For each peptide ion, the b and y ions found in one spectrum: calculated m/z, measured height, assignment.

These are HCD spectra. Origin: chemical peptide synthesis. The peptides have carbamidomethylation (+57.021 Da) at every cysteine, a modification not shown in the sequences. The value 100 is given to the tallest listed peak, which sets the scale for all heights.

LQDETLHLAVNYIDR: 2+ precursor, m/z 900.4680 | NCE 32
175.119 = 37 "y1" / 242.150 = 21 "b2" / 290.146 = 6 "y2" / 357.177 = 14 "b3" / 403.230 = 6 "y3" / 486.219 = 5 "b4" / 550.796 = 21 "y9++" / 566.293 = 9 "y4" /
587.267 = 8 "b5" / 607.338 = 2 "y10++" / 657.862 = 5 "y11++" / 680.336 = 26 "y5" / 700.351 = 5 "b6" / 722.383 = 13 "y12++" / 779.405 = 27 "y6" / 779.897 = 15 "y13++" /
837.410 = 25 "b7" / 843.926 = 8 "y14++" / 850.442 = 90 "y7" / 950.494 = 15 "b8" / 963.526 = 83 "y8" / 1021.531 = 12 "b9" / 1100.585 = 100 "y9" / 1120.600 = 6 "b10" /
1213.669 = 29 "y10" / 1234.643 = 3 "b11" / 1314.716 = 21 "y11" / 1397.706 = 3 "b12" / 1443.759 = 7 "y12" / 1510.790 = 2 "b13" / 1558.786 = 26 "y13" / 1625.817 = 4 "b14"

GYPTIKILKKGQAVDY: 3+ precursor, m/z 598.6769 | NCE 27
182.081 = 21 "y1" / 221.092 = 11 "b2" / 297.108 = 16 "y2" / 318.145 = 1 "b3" / 511.287 = 1 "y9++" / 631.877 = 2 "y11++" / 688.419 = 5 "y12++" / 699.927 = 1 "b13++" /
738.943 = 10 "y13++" / 749.461 = 10 "b14++" / 773.456 = 1 "b7" / 780.389 = 2 "y7" / 787.469 = 100 "y14++" / 806.975 = 13 "b15++" / 908.484 = 2 "y8" / 1021.568 = 2 "y9" /
1134.652 = 2 "y10"

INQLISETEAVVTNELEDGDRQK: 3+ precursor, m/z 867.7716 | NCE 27
147.113 = 2 "y1" / 228.134 = 20 "b2" / 356.193 = 52 "b3" / 431.272 = 4 "y3" / 469.277 = 30 "b4" / 582.361 = 10 "b5" / 603.321 = 7 "y5" / 702.342 = 4 "y12++" /
718.348 = 4 "y6" / 751.876 = 2 "y13++" / 787.394 = 9 "y14++" / 847.390 = 2 "y7" / 851.916 = 6 "y15++" / 902.440 = 19 "y16++" / 960.474 = 3 "y8" / 966.961 = 15 "y17++" /
1010.477 = 100 "y18++" / 1067.019 = 61 "y19++" / 1123.561 = 32 "y20++" / 1187.590 = 13 "y21++" / 1203.560 = 3 "y10" / 1244.612 = 4 "y22++" / 1297.700 = 3 "b12" / 1304.608 = 7 "y11" /
1403.676 = 4 "y12"

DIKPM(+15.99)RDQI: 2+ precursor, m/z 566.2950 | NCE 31
132.102 = 1 "y1" / 229.118 = 3 "b2" / 357.213 = 1 "b3" / 379.205 = 1 "b6++" / 388.192 = 11 "y6++" / 452.239 = 36 "y7++" / 500.748 = 2 "b8++" / 508.781 = 9 "y8++" /
531.289 = 2 "y4" / 678.324 = 3 "y5" / 775.377 = 100 "y6" / 872.429 = 2 "b7" / 903.472 = 10 "y7"